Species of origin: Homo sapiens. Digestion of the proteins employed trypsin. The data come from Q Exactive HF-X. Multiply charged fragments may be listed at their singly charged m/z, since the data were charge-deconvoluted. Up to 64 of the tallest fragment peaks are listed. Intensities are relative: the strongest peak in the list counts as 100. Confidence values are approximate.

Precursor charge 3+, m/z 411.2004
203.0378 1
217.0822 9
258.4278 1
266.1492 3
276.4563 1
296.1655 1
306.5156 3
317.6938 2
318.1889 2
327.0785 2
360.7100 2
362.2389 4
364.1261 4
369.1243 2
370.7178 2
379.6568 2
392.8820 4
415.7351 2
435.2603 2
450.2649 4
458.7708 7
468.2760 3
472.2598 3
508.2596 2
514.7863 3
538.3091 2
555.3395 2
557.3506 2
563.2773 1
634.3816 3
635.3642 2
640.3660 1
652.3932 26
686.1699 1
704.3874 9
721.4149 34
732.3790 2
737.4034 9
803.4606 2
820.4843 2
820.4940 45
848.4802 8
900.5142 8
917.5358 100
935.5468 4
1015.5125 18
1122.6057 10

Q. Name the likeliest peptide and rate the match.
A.
1) SEPVS(ph)PPR(+6)DR(+6) (99%)

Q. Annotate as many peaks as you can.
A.
* 296.1655 = y2
* 555.3395 = y4
* 652.3932 = y5
* 1015.5125 = y8
* 508.2596 = y8^2
* 217.0822 = b2
* 538.3091 = y4-NH3
* 634.3816 = y5-H2O
* 635.3642 = y5-NH3
* 317.6938 = y5-H2O^2
* 318.1889 = y5-NH3^2
* 721.4149 = y6-H3PO4
* 820.4843 = y7-H3PO4
* 917.5358 = y8-H3PO4
* 364.1261 = internal-PVS(ph)
* 472.2598 = internal-PPR(+6)D

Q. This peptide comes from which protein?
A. Myocyte-specific enhancer factor 2C (MEF2C, Q06413), residues 392 to 401.

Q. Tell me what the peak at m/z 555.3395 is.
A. Identity of m/z 555.3395: y4 - the last 4 residues (PRDR), charge 1+.